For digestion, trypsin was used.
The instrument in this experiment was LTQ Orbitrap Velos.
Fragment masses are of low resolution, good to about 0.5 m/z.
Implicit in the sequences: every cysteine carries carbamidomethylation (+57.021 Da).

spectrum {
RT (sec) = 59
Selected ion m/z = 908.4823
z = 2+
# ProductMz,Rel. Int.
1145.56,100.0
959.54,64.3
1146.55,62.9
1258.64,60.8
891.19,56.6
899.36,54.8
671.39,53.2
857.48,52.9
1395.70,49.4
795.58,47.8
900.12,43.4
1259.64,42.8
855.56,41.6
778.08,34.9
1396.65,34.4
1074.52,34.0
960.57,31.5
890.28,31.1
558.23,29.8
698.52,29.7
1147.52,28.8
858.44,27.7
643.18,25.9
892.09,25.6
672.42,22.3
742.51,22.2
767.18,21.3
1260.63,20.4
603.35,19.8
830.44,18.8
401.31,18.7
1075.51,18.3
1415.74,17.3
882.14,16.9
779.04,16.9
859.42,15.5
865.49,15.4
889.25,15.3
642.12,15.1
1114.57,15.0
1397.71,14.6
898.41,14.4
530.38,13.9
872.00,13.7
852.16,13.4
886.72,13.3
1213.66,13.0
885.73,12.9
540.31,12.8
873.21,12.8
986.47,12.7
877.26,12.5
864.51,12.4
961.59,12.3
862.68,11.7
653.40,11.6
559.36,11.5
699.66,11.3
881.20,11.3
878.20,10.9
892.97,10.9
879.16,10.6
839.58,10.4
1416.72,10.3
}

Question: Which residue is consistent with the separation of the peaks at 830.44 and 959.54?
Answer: Here the gap is 129.10, a match for glutamate (E) with its residue mass of 129.04.

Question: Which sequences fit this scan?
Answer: LIGHHIADEQVSDILR (near certain, 99%)

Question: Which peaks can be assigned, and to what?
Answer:
401.31: y3
530.38: a5
540.31: b5-H2O
558.23: b5
559.36: b5 iso1
603.35: y5
653.40: b6-H2O
671.39: b6
672.42: b6 iso1
698.52: y12++
742.51: b7
795.58: y14++
830.44: y7
852.16: y15++
857.48: b8
858.44: b8 iso1
899.36: prec-H2O++
959.54: y8
960.57: y8 iso1
986.47: b9
1074.52: y9
1075.51: y9 iso1
1114.57: b10
1145.56: y10
1146.55: y10 iso1
1213.66: b11
1258.64: y11
1259.64: y11 iso1
1395.70: y12
1396.65: y12 iso1
1415.74: b13
1416.72: b13 iso1

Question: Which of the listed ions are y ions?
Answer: y3, y5, y7, y8, y9, y10, y11, y12, y14 and y15.

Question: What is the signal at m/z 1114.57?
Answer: m/z 1114.57 is due to b10, that is, the first 10 residues (LIGHHIADEQ), charge 1+.